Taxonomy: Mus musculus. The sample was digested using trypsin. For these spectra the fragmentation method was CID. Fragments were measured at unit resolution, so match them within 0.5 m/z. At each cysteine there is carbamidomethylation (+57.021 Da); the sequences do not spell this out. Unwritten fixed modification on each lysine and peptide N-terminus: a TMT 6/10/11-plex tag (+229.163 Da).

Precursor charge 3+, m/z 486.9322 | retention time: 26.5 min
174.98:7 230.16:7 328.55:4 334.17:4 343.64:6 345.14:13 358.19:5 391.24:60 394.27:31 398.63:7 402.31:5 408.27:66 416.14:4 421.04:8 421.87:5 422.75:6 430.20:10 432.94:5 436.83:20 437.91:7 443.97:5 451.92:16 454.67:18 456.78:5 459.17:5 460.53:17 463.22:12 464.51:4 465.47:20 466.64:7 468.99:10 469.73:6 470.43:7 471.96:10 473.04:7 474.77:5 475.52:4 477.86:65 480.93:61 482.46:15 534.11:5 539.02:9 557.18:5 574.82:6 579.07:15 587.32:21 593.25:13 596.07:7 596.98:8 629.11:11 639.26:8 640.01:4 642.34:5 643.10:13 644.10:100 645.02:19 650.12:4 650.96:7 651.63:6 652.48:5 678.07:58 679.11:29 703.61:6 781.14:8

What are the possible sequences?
{"YWVHGGQQVR": "firm, 99%"}

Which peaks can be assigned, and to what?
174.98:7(y1) 230.16:7(n/a) 328.55:4(n/a) 334.17:4(n/a) 343.64:6(n/a) 345.14:13(n/a) 358.19:5(n/a) 391.24:60(y7^2) 394.27:31(n/a) 398.63:7(n/a) 402.31:5(n/a) 408.27:66(b4^2) 416.14:4(n/a) 421.04:8(n/a) 421.87:5(n/a) 422.75:6(n/a) 430.20:10(n/a) 432.94:5(n/a) 436.83:20(b5^2) 437.91:7(n/a) 443.97:5(n/a) 451.92:16(n/a) 454.67:18(n/a) 456.78:5(n/a) 459.17:5(n/a) 460.53:17(n/a) 463.22:12(n/a) 464.51:4(n/a) 465.47:20(b6^2) 466.64:7(n/a) 468.99:10(n/a) 469.73:6(n/a) 470.43:7(n/a) 471.96:10(n/a) 473.04:7(n/a) 474.77:5(n/a) 475.52:4(n/a) 477.86:65(n/a) 480.93:61(parent-H2O^3) 482.46:15(n/a) 534.11:5(n/a) 539.02:9(n/a) 557.18:5(n/a) 574.82:6(n/a) 579.07:15(b2) 587.32:21(y5) 593.25:13(b8^2) 596.07:7(n/a) 596.98:8(n/a) 629.11:11(n/a) 639.26:8(n/a) 640.01:4(n/a) 642.34:5(n/a) 643.10:13(b9^2) 644.10:100(y6) 645.02:19(y6 iso1) 650.12:4(a3) 650.96:7(n/a) 651.63:6(n/a) 652.48:5(n/a) 678.07:58(b3) 679.11:29(b3 iso1) 703.61:6(n/a) 781.14:8(y7)

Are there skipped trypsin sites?
No.

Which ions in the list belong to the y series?
y1, y5, y6 and y7.